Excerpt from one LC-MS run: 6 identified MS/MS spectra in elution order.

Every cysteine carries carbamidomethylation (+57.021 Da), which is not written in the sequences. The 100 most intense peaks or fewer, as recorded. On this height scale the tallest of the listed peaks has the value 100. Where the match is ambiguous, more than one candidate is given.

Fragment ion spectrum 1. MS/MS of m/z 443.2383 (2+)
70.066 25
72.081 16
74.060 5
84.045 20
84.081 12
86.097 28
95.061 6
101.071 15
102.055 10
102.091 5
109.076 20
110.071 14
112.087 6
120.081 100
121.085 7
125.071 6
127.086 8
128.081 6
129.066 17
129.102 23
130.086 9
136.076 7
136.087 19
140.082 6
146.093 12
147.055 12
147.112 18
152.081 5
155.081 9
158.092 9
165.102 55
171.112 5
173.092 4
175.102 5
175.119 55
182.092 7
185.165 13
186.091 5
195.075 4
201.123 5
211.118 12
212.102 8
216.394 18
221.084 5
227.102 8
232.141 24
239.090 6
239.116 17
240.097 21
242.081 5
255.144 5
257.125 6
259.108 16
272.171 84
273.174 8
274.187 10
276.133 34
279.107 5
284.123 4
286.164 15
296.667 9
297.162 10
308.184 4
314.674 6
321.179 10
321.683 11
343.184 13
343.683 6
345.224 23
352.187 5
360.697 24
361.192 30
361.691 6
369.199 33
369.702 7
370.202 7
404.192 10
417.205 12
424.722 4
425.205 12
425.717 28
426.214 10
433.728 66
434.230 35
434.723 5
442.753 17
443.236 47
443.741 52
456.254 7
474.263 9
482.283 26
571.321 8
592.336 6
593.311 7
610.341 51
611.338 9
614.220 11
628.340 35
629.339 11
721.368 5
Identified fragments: 175.119 is y_1 +R | 232.141 is y_2 +G | 369.199 is y_3 +H | 482.283 is y_4 +L | 610.341 is y_5 +Q | 276.133 is b_2 +FQ | 404.192 is b_3 +Q | 158.092 is y_1-NH3 | 593.311 is y_5-NH3 | 297.162 is y_5-NH3^2+ | 721.368 is y_6-NH3 | 361.192 is y_6-NH3^2+ | 259.108 is b_2-NH3 | 434.723 is precursor-NH3^2+ | 443.236 is precursor^2+ | 84.045 is Imm-Q-NH3 | 86.097 is Imm-L/I | 101.071 is Imm-Q | 110.071 is Imm-H | 112.087 is Imm-R-NH3 | 120.081 is Imm-F | 121.085 is Imm-F 13C | 361.691 is y_6-NH3^2+ 13C | 370.202 is y_3 13C | 443.741 is precursor^2+ 13C
Peptide candidates: {"FQQLHGR": "98%"}
Molecular formula: C39H60N14O10
Order not shown by the fragments: F1-Q2

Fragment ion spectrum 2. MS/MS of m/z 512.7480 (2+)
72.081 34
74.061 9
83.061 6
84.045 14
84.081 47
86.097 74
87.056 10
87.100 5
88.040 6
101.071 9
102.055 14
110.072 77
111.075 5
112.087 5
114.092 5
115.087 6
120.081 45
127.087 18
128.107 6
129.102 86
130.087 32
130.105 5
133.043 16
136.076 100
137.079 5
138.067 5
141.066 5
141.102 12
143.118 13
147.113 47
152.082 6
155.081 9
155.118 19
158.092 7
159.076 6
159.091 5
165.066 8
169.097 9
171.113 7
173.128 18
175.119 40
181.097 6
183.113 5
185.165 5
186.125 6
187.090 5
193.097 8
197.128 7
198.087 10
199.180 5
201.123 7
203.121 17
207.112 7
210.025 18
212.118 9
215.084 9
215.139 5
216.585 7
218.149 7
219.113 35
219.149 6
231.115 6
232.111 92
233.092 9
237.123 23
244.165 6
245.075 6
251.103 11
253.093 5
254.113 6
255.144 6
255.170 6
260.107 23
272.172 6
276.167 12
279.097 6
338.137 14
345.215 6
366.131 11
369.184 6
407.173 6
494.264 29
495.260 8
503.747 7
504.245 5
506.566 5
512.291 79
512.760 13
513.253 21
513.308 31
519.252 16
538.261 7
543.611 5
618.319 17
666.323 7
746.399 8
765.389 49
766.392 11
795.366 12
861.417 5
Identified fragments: 175.119 is y_1 +R | 276.167 is y_2 +T | 519.252 is y_4 +NE | 618.319 is y_5 +V | 765.389 is y_6 +F | 260.107 is b_2 +CV | 407.173 is b_3 +F | 158.092 is y_1-NH3 | 133.043 is a_1 | 232.111 is a_2 | 503.747 is precursor-H2O^2+ | 72.081 is Imm-V | 74.061 is Imm-T | 84.045 is Imm-E-H2O | 87.056 is Imm-N | 102.055 is Imm-E | 112.087 is Imm-R-NH3 | 120.081 is Imm-F | 504.245 is precursor-H2O^2+ 13C | 766.392 is y_6 13C
Peptide candidates: {"CVFVNETR": "98%"}
Molecular formula: C43H69N13O14S
Order not shown by the fragments: C1-V2, N5-E6

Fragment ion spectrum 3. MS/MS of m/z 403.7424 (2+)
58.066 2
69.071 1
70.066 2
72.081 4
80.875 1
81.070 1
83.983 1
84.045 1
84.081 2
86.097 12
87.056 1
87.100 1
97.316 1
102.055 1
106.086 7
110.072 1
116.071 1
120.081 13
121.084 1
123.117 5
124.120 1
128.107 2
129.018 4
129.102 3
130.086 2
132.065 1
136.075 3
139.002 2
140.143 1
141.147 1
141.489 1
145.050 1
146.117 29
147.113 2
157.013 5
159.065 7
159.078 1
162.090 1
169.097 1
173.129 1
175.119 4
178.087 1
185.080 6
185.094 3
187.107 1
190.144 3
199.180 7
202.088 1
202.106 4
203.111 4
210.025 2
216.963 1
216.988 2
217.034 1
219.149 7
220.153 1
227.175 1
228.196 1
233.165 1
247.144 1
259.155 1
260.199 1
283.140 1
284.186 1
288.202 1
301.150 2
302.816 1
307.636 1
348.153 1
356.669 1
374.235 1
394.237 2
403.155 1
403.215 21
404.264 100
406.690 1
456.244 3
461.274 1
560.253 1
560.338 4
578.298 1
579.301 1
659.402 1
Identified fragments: 147.113 is y_1 +K | 260.199 is y_2 +L | 374.235 is y_3 +N | 461.274 is y_4 +S | 560.338 is y_5 +V | 659.402 is y_6 +V | 247.144 is b_2 +FV | 129.102 is y_1-H2O | 130.086 is y_1-NH3 | 219.149 is a_2 | 283.140 is internal VSN-H2O | 301.150 is internal VSN | 72.081 is Imm-V | 84.081 is Imm-K-NH3 | 86.097 is Imm-L/I | 87.056 is Imm-N | 120.081 is Imm-F | 87.100 is Imm-L/I 13C | 121.084 is Imm-F 13C | 220.153 is a_2 13C
Peptide candidates: {"FVVSNLK": "99%"}
Molecular formula: C38H63N9O10
Order not shown by the fragments: none

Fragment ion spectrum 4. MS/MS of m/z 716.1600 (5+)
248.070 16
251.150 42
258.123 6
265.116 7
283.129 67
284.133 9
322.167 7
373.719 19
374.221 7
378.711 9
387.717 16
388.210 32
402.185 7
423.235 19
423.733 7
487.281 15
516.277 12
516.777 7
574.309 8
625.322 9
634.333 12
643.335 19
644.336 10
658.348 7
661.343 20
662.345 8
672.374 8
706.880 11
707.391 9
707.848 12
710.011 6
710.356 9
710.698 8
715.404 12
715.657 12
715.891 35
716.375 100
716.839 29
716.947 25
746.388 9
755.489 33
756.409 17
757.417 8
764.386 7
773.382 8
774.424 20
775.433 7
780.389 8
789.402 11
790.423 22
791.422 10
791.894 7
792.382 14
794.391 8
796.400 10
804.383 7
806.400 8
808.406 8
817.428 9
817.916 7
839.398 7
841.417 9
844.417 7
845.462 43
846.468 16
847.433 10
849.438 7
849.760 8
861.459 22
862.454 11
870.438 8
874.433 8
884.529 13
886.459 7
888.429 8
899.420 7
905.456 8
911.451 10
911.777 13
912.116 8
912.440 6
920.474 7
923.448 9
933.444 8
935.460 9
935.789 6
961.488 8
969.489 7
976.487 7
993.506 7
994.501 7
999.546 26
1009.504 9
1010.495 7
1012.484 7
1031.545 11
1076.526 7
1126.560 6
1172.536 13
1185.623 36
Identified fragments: 283.129 is y_2 +TY | 773.382 is y_20^3+ | 911.451 is y_23^3+ +WLD | 251.150 is b_2 +LH | 388.210 is b_3 +H | 487.281 is b_4 +V | 574.309 is b_5 +S | 661.343 is b_6 +S | 774.424 is b_7 +L | 387.717 is b_7^2+ | 845.462 is b_8 +A | 423.235 is b_8^2+ | 1031.545 is b_9 +W | 516.277 is b_9^2+ | 870.438 is b_15^2+ | 265.116 is y_2-H2O | 923.448 is y_7-NH3 | 643.335 is b_6-H2O | 322.167 is b_6-H2O^2+ | 756.409 is b_7-H2O | 378.711 is b_7-H2O^2+ | 961.488 is b_17-H2O^2+ | 258.123 is internal AW | 284.133 is y_2 13C | 423.733 is b_8^2+ 13C | 516.777 is b_9^2+ 13C | 644.336 is b_6-H2O 13C | 662.345 is b_6 13C | 757.417 is b_7-H2O 13C | 775.433 is b_7 13C | 846.468 is b_8 13C
Peptide candidates: {"LHHVSSLAWLDEHTLVTTSHDASVKEWTITY": "90%"}
Molecular formula: C162H242N42O50
Order not shown by the fragments: L1-H2, L10-D11, E12-L15, V16-I29, T30-Y31
Looks chimeric with: VIESTQDLGNDLAGVM[+15.9949]ALQR, charge 3, m/z 716.03; its peaks: 634.333 is y_5 | 790.423 is y_7 | 861.459 is y_8 | 1172.536 is b_11

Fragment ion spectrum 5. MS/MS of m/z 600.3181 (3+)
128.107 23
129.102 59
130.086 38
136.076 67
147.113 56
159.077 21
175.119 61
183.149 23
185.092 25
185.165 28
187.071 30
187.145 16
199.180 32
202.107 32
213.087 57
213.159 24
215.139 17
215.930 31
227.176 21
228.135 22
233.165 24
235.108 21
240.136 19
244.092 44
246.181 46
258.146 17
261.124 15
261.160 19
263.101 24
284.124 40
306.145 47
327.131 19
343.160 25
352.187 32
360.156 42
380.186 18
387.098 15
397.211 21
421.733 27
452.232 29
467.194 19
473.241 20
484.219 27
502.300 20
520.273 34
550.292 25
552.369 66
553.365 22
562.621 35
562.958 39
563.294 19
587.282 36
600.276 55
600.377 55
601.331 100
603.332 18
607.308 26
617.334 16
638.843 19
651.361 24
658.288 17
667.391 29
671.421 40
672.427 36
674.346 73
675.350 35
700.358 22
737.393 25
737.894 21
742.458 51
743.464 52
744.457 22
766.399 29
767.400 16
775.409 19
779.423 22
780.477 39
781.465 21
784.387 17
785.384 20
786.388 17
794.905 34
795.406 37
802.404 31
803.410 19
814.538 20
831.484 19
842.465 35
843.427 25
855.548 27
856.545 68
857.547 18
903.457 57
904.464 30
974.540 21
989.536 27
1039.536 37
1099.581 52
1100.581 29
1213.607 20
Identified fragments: 147.113 is y_1 +K | 246.181 is y_2 +V | 603.332 is y_5 +DLE | 766.399 is y_6 +Y | 903.457 is y_7 +H | 452.232 is y_7^2+ | 1099.581 is y_9 +PV | 550.292 is y_9^2+ | 1213.607 is y_10 +N | 607.308 is y_10^2+ | 737.393 is y_12^2+ +FI | 794.905 is y_13^2+ +D | 843.427 is y_14^2+ +P | 562.621 is y_14^3+ | 473.241 is b_4 | 700.358 is b_6 +IN | 129.102 is y_1-H2O | 130.086 is y_1-NH3 | 779.423 is b_7-H2O | 183.149 is a_2 | 360.156 is internal PDF | 587.282 is internal PDFIN | 136.076 is Imm-Y | 562.958 is y_14^3+ 13C | 563.294 is y_14^3+ 13C2 | 737.894 is y_12^2+ 13C | 767.400 is y_6 13C | 795.406 is y_13^2+ 13C | 904.464 is y_7 13C | 1100.581 is y_9 13C
Peptide candidates: {"LPDFINPVHYDLEVK": "99%"}
Molecular formula: C85H127N19O24
Order not shown by the fragments: P7-V8, D11-E13

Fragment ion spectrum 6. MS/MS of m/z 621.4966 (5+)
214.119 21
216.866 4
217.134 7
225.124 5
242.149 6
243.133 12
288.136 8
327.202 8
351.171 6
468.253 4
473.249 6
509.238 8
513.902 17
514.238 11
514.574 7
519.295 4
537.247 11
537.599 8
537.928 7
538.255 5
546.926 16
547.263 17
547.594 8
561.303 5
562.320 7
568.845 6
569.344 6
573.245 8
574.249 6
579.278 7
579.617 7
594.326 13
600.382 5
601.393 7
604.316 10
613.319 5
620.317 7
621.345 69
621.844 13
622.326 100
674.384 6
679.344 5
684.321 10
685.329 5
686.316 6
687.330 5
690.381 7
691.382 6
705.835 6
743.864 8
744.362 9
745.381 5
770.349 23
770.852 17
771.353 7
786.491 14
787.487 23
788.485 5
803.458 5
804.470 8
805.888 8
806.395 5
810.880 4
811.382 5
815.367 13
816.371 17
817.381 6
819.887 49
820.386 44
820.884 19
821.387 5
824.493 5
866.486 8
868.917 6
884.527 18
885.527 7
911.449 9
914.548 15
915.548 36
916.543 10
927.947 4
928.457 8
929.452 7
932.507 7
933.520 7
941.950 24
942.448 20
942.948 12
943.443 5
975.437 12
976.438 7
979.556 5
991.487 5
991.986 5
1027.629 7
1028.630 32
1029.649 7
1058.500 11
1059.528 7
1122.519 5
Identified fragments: 351.171 is y_3 +GM[+15.9949]K | 537.247 is y_4 +W | 684.321 is y_5 +F | 975.437 is y_8 +GSF | 1122.519 is y_9 +F | 468.253 is b_4 | 705.835 is b_13^2+ | 770.349 is b_14^2+ +E | 513.902 is b_14^3+ | 819.887 is b_15^2+ +V | 546.926 is b_15^3+ | 579.278 is b_16^3+ +P | 941.950 is b_17^2+ +F | 991.487 is b_18^2+ +V | 473.249 is y_4-CH4SO | 620.317 is y_5-CH4SO | 911.449 is y_8-CH4SO | 810.880 is b_15-H2O^2+ | 811.382 is b_15-NH3^2+ | 514.238 is b_14^3+ 13C | 514.574 is b_14^3+ 13C2 | 538.255 is y_4 13C | 547.263 is b_15^3+ 13C | 547.594 is b_15^3+ 13C2 | 579.617 is b_16^3+ 13C | 685.329 is y_5 13C | 770.852 is b_14^2+ 13C | 771.353 is b_14^2+ 13C2 | 820.386 is b_15^2+ 13C | 820.884 is b_15^2+ 13C2 | 821.387 is b_15^2+ 13C3 | 942.448 is b_17^2+ 13C | 942.948 is b_17^2+ 13C2 | 943.443 is b_17^2+ 13C3 | 976.438 is y_8 13C | 991.986 is b_18^2+ 13C
Peptide candidates: {"DVRPPHVNADHGDEVPFVFGSFFWGM[+15.9949]K": "99%"}
Molecular formula: C144H199N37O39S
Order not shown by the fragments: D1-P4, P5-D13, G20-F22, G25-K27

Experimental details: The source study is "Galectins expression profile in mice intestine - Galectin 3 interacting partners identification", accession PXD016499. Species: Mus musculus. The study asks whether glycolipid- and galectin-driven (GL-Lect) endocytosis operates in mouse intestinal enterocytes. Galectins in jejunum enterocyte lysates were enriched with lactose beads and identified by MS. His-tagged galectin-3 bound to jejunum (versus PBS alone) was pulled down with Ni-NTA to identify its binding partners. Experimental condition: strain: C57BL/6; material: jejunum enterocytes. Enzyme: trypsin. Acquired with HCD fragmentation.